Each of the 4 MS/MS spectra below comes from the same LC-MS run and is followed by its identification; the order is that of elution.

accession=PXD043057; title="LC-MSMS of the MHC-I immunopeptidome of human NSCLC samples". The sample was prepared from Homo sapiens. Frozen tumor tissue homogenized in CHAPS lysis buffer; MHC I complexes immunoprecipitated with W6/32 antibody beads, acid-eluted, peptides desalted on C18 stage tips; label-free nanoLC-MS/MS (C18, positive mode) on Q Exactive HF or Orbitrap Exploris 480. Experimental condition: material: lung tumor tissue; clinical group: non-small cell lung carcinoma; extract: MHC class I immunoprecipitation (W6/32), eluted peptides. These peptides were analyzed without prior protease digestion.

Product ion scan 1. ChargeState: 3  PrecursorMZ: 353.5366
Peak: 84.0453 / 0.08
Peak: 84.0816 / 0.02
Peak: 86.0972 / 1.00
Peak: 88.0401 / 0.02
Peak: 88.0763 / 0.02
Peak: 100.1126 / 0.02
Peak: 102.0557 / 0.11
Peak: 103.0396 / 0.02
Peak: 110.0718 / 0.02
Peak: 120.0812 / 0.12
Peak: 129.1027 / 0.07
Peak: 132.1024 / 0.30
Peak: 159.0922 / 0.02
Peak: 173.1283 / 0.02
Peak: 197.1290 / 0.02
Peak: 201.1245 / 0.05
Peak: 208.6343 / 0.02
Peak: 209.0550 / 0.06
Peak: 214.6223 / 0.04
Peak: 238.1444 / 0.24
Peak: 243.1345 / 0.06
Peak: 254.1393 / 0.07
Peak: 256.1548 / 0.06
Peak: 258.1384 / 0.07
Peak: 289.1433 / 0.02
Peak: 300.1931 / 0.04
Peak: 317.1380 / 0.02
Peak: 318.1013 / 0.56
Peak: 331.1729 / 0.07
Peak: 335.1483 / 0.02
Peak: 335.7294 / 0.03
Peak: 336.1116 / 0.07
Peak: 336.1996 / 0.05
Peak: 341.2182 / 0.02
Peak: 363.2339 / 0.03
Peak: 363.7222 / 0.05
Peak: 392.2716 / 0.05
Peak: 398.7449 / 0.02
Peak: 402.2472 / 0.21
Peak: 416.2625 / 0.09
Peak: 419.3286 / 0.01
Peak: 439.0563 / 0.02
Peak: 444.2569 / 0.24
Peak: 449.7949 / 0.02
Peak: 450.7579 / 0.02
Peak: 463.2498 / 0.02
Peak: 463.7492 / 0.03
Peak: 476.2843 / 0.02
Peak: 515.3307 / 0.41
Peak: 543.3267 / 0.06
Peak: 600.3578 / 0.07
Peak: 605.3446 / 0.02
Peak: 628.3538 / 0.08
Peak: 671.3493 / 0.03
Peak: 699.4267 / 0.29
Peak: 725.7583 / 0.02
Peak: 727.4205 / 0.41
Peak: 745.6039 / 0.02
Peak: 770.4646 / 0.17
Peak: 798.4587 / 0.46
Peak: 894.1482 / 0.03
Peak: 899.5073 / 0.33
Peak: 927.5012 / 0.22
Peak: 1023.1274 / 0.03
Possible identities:
#1 RRDSIVAEL (prob. 0.99)
Share of listed intensity explained: 55% | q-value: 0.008 | Species: Homo sapiens | Precursor neutral mass: 1057.588 Da
Matched peaks:
Peak: 84.0453 / 0.08 (Imm-E-H2O)
Peak: 84.0816 / 0.02 (none)
Peak: 86.0972 / 1.00 (Imm-L/I)
Peak: 88.0401 / 0.02 (Imm-D)
Peak: 88.0763 / 0.02 (none)
Peak: 100.1126 / 0.02 (none)
Peak: 102.0557 / 0.11 (Imm-E)
Peak: 103.0396 / 0.02 (none)
Peak: 110.0718 / 0.02 (none)
Peak: 120.0812 / 0.12 (none)
Peak: 129.1027 / 0.07 (none)
Peak: 132.1024 / 0.30 (y_1)
Peak: 159.0922 / 0.02 (none)
Peak: 173.1283 / 0.02 (none)
Peak: 197.1290 / 0.02 (none)
Peak: 201.1245 / 0.05 (none)
Peak: 208.6343 / 0.02 (none)
Peak: 209.0550 / 0.06 (none)
Peak: 214.6223 / 0.04 (b_3++)
Peak: 238.1444 / 0.24 (none)
Peak: 243.1345 / 0.06 (y_2-H2O)
Peak: 254.1393 / 0.07 (none)
Peak: 256.1548 / 0.06 (none)
Peak: 258.1384 / 0.07 (b_4++)
Peak: 289.1433 / 0.02 (none)
Peak: 300.1931 / 0.04 (internal SIV)
Peak: 317.1380 / 0.02 (none)
Peak: 318.1013 / 0.56 (none)
Peak: 331.1729 / 0.07 (none)
Peak: 335.1483 / 0.02 (none)
Peak: 335.7294 / 0.03 (none)
Peak: 336.1116 / 0.07 (none)
Peak: 336.1996 / 0.05 (none)
Peak: 341.2182 / 0.02 (none)
Peak: 363.2339 / 0.03 (none)
Peak: 363.7222 / 0.05 (none)
Peak: 392.2716 / 0.05 (none)
Peak: 398.7449 / 0.02 (none)
Peak: 402.2472 / 0.21 (none)
Peak: 416.2625 / 0.09 (none)
Peak: 419.3286 / 0.01 (none)
Peak: 439.0563 / 0.02 (none)
Peak: 444.2569 / 0.24 (none)
Peak: 449.7949 / 0.02 (none)
Peak: 450.7579 / 0.02 (none)
Peak: 463.2498 / 0.02 (none)
Peak: 463.7492 / 0.03 (none)
Peak: 476.2843 / 0.02 (none)
Peak: 515.3307 / 0.41 (none)
Peak: 543.3267 / 0.06 (none)
Peak: 600.3578 / 0.07 (a_5)
Peak: 605.3446 / 0.02 (none)
Peak: 628.3538 / 0.08 (b_5)
Peak: 671.3493 / 0.03 (none)
Peak: 699.4267 / 0.29 (a_6)
Peak: 725.7583 / 0.02 (none)
Peak: 727.4205 / 0.41 (b_6)
Peak: 745.6039 / 0.02 (none)
Peak: 770.4646 / 0.17 (a_7)
Peak: 798.4587 / 0.46 (b_7)
Peak: 894.1482 / 0.03 (none)
Peak: 899.5073 / 0.33 (a_8)
Peak: 927.5012 / 0.22 (b_8)
Peak: 1023.1274 / 0.03 (none)
Further peaks fit a co-eluting peptide: SRSLVLNRL, charge 3, m/z 353.22; its peaks: b_3 = 331.17; y_3 = 402.25; b_4 = 444.26; y_4 = 515.33; b_5 = 543.33

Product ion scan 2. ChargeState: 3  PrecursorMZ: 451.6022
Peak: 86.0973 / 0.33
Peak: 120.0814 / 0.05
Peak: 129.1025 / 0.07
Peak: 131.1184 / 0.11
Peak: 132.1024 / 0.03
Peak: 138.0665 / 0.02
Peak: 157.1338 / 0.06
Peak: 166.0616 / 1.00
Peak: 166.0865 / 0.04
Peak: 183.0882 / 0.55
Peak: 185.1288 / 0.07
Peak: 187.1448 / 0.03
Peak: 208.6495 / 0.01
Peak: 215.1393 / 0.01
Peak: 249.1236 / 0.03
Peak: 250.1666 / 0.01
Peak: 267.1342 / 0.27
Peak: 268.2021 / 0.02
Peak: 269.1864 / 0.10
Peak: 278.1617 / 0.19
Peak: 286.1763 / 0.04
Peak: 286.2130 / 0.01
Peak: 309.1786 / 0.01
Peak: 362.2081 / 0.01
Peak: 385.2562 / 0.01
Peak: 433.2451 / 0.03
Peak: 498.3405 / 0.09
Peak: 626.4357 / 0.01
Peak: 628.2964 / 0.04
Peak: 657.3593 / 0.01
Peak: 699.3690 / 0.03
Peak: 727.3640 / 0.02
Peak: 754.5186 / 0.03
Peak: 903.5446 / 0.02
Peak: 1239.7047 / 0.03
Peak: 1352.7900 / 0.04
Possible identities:
#1 GRWNNVKPIRL (prob. 0.90)
Share of listed intensity explained: 17% | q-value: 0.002 | Species: Homo sapiens | Precursor neutral mass: 1351.785 Da
Matched peaks:
Peak: 86.0973 / 0.33 (Imm-L/I)
Peak: 120.0814 / 0.05 (none)
Peak: 129.1025 / 0.07 (none)
Peak: 131.1184 / 0.11 (none)
Peak: 132.1024 / 0.03 (y_1)
Peak: 138.0665 / 0.02 (none)
Peak: 157.1338 / 0.06 (none)
Peak: 166.0616 / 1.00 (none)
Peak: 166.0865 / 0.04 (none)
Peak: 183.0882 / 0.55 (none)
Peak: 185.1288 / 0.07 (none)
Peak: 187.1448 / 0.03 (none)
Peak: 208.6495 / 0.01 (none)
Peak: 215.1393 / 0.01 (none)
Peak: 249.1236 / 0.03 (none)
Peak: 250.1666 / 0.01 (none)
Peak: 267.1342 / 0.27 (none)
Peak: 268.2021 / 0.02 (none)
Peak: 269.1864 / 0.10 (none)
Peak: 278.1617 / 0.19 (none)
Peak: 286.1763 / 0.04 (none)
Peak: 286.2130 / 0.01 (none)
Peak: 309.1786 / 0.01 (none)
Peak: 362.2081 / 0.01 (none)
Peak: 385.2562 / 0.01 (none)
Peak: 433.2451 / 0.03 (none)
Peak: 498.3405 / 0.09 (y_4)
Peak: 626.4357 / 0.01 (y_5)
Peak: 628.2964 / 0.04 (b_5)
Peak: 657.3593 / 0.01 (none)
Peak: 699.3690 / 0.03 (a_6)
Peak: 727.3640 / 0.02 (b_6)
Peak: 754.5186 / 0.03 (none)
Peak: 903.5446 / 0.02 (none)
Peak: 1239.7047 / 0.03 (none)
Peak: 1352.7900 / 0.04 (prec)

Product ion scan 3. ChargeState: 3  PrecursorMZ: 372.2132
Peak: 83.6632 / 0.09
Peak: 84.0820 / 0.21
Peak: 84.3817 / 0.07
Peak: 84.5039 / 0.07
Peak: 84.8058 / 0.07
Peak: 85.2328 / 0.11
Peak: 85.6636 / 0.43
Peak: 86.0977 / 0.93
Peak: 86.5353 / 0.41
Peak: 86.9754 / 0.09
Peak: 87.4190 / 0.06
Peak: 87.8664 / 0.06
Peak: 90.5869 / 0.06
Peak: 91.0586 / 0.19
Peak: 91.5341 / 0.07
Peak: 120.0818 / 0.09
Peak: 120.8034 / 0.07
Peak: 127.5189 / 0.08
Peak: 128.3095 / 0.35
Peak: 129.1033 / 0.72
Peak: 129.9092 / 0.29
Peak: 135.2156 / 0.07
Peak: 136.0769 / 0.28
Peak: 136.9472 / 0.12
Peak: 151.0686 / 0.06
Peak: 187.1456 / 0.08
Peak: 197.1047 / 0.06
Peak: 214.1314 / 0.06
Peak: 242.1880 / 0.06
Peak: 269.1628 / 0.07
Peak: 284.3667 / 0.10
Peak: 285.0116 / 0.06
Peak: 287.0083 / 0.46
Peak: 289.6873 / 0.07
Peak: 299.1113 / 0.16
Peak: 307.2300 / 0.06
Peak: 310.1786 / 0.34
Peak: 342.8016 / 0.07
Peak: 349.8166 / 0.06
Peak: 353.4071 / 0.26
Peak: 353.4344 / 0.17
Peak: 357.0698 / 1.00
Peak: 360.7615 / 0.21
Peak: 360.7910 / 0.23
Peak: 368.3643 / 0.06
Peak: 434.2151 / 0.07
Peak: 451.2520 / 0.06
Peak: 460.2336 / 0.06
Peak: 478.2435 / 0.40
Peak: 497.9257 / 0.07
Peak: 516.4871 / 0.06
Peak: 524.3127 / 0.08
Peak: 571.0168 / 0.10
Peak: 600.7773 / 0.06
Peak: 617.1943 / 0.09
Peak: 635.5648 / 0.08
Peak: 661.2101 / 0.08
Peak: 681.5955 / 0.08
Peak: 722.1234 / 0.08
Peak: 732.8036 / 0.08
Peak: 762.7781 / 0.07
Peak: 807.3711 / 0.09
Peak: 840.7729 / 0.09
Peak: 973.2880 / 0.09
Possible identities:
#1 GRYTITIKY (prob. 0.95)
Share of listed intensity explained: 24% | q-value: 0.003 | Species: Homo sapiens | Precursor neutral mass: 1113.618 Da
Matched peaks:
Peak: 83.6632 / 0.09 (none)
Peak: 84.0820 / 0.21 (Imm-K-NH3)
Peak: 84.3817 / 0.07 (none)
Peak: 84.5039 / 0.07 (none)
Peak: 84.8058 / 0.07 (none)
Peak: 85.2328 / 0.11 (none)
Peak: 85.6636 / 0.43 (none)
Peak: 86.0977 / 0.93 (Imm-L/I)
Peak: 86.5353 / 0.41 (none)
Peak: 86.9754 / 0.09 (none)
Peak: 87.4190 / 0.06 (none)
Peak: 87.8664 / 0.06 (none)
Peak: 90.5869 / 0.06 (none)
Peak: 91.0586 / 0.19 (none)
Peak: 91.5341 / 0.07 (none)
Peak: 120.0818 / 0.09 (none)
Peak: 120.8034 / 0.07 (none)
Peak: 127.5189 / 0.08 (none)
Peak: 128.3095 / 0.35 (none)
Peak: 129.1033 / 0.72 (none)
Peak: 129.9092 / 0.29 (none)
Peak: 135.2156 / 0.07 (none)
Peak: 136.0769 / 0.28 (Imm-Y)
Peak: 136.9472 / 0.12 (none)
Peak: 151.0686 / 0.06 (none)
Peak: 187.1456 / 0.08 (none)
Peak: 197.1047 / 0.06 (b_2-NH3)
Peak: 214.1314 / 0.06 (b_2)
Peak: 242.1880 / 0.06 (none)
Peak: 269.1628 / 0.07 (none)
Peak: 284.3667 / 0.10 (none)
Peak: 285.0116 / 0.06 (none)
Peak: 287.0083 / 0.46 (none)
Peak: 289.6873 / 0.07 (none)
Peak: 299.1113 / 0.16 (none)
Peak: 307.2300 / 0.06 (none)
Peak: 310.1786 / 0.34 (y_2)
Peak: 342.8016 / 0.07 (none)
Peak: 349.8166 / 0.06 (none)
Peak: 353.4071 / 0.26 (none)
Peak: 353.4344 / 0.17 (none)
Peak: 357.0698 / 1.00 (none)
Peak: 360.7615 / 0.21 (none)
Peak: 360.7910 / 0.23 (none)
Peak: 368.3643 / 0.06 (none)
Peak: 434.2151 / 0.07 (none)
Peak: 451.2520 / 0.06 (y_7++)
Peak: 460.2336 / 0.06 (b_4-H2O)
Peak: 478.2435 / 0.40 (b_4)
Peak: 497.9257 / 0.07 (none)
Peak: 516.4871 / 0.06 (none)
Peak: 524.3127 / 0.08 (y_4)
Peak: 571.0168 / 0.10 (none)
Peak: 600.7773 / 0.06 (none)
Peak: 617.1943 / 0.09 (none)
Peak: 635.5648 / 0.08 (none)
Peak: 661.2101 / 0.08 (none)
Peak: 681.5955 / 0.08 (none)
Peak: 722.1234 / 0.08 (none)
Peak: 732.8036 / 0.08 (none)
Peak: 762.7781 / 0.07 (none)
Peak: 807.3711 / 0.09 (none)
Peak: 840.7729 / 0.09 (none)
Peak: 973.2880 / 0.09 (none)

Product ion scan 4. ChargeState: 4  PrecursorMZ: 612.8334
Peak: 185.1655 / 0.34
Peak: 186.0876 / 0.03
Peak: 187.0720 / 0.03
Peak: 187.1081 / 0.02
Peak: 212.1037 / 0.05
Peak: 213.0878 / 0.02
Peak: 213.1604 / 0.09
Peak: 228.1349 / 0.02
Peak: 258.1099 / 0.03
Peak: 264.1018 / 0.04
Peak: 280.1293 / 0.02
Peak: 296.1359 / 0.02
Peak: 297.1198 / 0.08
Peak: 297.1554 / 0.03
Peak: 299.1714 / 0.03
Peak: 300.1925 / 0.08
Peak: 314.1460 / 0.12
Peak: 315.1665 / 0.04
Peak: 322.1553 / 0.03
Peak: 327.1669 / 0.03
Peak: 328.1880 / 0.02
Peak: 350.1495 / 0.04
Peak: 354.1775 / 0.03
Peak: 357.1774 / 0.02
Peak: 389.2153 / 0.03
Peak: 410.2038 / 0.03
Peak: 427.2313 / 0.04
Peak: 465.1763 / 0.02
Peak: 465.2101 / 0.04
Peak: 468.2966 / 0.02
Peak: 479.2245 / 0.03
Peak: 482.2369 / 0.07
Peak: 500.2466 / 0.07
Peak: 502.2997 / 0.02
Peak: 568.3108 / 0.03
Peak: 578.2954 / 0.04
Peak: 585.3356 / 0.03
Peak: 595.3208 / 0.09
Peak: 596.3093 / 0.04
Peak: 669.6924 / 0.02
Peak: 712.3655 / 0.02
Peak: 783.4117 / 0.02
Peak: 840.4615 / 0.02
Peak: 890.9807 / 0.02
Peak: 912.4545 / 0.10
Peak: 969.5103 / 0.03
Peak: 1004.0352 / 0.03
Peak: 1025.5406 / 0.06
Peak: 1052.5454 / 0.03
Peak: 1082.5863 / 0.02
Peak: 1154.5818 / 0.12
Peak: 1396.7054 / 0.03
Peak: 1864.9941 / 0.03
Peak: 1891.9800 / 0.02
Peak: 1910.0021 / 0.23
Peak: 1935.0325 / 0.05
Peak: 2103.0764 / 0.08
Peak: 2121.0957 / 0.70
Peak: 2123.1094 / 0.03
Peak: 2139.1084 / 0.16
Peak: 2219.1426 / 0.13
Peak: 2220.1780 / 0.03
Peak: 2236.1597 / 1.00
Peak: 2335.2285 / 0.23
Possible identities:
#1 LVDAAVQRAAELELEKKQEPNP (prob. 0.90)
Share of listed intensity explained: 45% | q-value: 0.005 | Species: Homo sapiens | Precursor neutral mass: 2447.304 Da
Matched peaks:
Peak: 185.1655 / 0.34 (a_2)
Peak: 186.0876 / 0.03 (none)
Peak: 187.0720 / 0.03 (internal DA)
Peak: 187.1081 / 0.02 (none)
Peak: 212.1037 / 0.05 (y_2-H2O)
Peak: 213.0878 / 0.02 (y_2-NH3)
Peak: 213.1604 / 0.09 (b_2)
Peak: 228.1349 / 0.02 (internal VQ)
Peak: 258.1099 / 0.03 (internal QE)
Peak: 264.1018 / 0.04 (none)
Peak: 280.1293 / 0.02 (none)
Peak: 296.1359 / 0.02 (none)
Peak: 297.1198 / 0.08 (none)
Peak: 297.1554 / 0.03 (none)
Peak: 299.1714 / 0.03 (internal AVQ)
Peak: 300.1925 / 0.08 (a_3)
Peak: 314.1460 / 0.12 (none)
Peak: 315.1665 / 0.04 (none)
Peak: 322.1553 / 0.03 (none)
Peak: 327.1669 / 0.03 (y_3)
Peak: 328.1880 / 0.02 (b_3)
Peak: 350.1495 / 0.04 (none)
Peak: 354.1775 / 0.03 (none)
Peak: 357.1774 / 0.02 (internal VDAA)
Peak: 389.2153 / 0.03 (none)
Peak: 410.2038 / 0.03 (none)
Peak: 427.2313 / 0.04 (none)
Peak: 465.1763 / 0.02 (none)
Peak: 465.2101 / 0.04 (none)
Peak: 468.2966 / 0.02 (none)
Peak: 479.2245 / 0.03 (none)
Peak: 482.2369 / 0.07 (none)
Peak: 500.2466 / 0.07 (none)
Peak: 502.2997 / 0.02 (none)
Peak: 568.3108 / 0.03 (none)
Peak: 578.2954 / 0.04 (none)
Peak: 585.3356 / 0.03 (none)
Peak: 595.3208 / 0.09 (none)
Peak: 596.3093 / 0.04 (none)
Peak: 669.6924 / 0.02 (none)
Peak: 712.3655 / 0.02 (y_6)
Peak: 783.4117 / 0.02 (none)
Peak: 840.4615 / 0.02 (y_7)
Peak: 890.9807 / 0.02 (none)
Peak: 912.4545 / 0.10 (none)
Peak: 969.5103 / 0.03 (y_8)
Peak: 1004.0352 / 0.03 (none)
Peak: 1025.5406 / 0.06 (y_18++)
Peak: 1052.5454 / 0.03 (y_19-NH3++)
Peak: 1082.5863 / 0.02 (y_9)
Peak: 1154.5818 / 0.12 (none)
Peak: 1396.7054 / 0.03 (none)
Peak: 1864.9941 / 0.03 (none)
Peak: 1891.9800 / 0.02 (none)
Peak: 1910.0021 / 0.23 (none)
Peak: 1935.0325 / 0.05 (none)
Peak: 2103.0764 / 0.08 (none)
Peak: 2121.0957 / 0.70 (none)
Peak: 2123.1094 / 0.03 (none)
Peak: 2139.1084 / 0.16 (none)
Peak: 2219.1426 / 0.13 (y_20-NH3)
Peak: 2220.1780 / 0.03 (none)
Peak: 2236.1597 / 1.00 (y_20)
Peak: 2335.2285 / 0.23 (y_21)